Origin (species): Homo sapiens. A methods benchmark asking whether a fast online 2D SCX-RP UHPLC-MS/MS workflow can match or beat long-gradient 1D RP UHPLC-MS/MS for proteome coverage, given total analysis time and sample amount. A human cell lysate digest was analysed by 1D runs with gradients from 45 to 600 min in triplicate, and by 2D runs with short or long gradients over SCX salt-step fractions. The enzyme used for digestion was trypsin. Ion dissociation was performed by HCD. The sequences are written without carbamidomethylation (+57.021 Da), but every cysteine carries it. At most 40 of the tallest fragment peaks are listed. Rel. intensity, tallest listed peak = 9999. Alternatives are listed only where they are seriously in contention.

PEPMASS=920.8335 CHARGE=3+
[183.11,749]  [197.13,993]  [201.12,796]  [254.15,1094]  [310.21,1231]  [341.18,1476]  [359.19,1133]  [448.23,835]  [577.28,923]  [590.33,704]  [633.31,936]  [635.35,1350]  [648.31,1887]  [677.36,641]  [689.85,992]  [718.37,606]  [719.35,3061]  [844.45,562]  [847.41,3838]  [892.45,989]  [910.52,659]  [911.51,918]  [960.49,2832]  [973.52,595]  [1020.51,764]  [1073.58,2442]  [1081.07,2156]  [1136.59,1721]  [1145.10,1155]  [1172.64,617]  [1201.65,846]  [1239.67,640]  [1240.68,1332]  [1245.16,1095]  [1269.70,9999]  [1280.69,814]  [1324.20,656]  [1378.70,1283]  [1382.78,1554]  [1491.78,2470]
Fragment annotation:
mz,ion
448.23,y3
577.28,y4
648.31,y5
719.35,y6
847.41,y7
960.49,y8
1073.58,y9
1172.64,y10
1269.70,y11
635.35,y11^2
1382.78,y12
973.52,y17^2
1081.07,y19^2
1145.10,y20^2
1201.65,y21^2
1245.16,y22^2
1280.69,y23^2
1324.20,y24^2
201.12,b2
359.19,b4
633.31,b12^2
1378.70,b13
689.85,b13^2
1491.78,b14
844.45,b16^2
1136.59,y20-NH3^2
183.11,b2-H2O
254.15,b3-H2O
341.18,b4-H2O
197.13,int PV
310.21,int LPV
590.33,int PEHLL
Best candidate: ISASLQSQSPEHLLPVLIQAAQ[Deamidated]LCR, 99%
PTMs: deamidation on Q22
Elemental formula: C120H202N34O38S
Explained intensity: 89%
Source protein: Signal recognition particle subunit SRP72 (SRP72, O76094)
Residues: 326-350
Species: Homo sapiens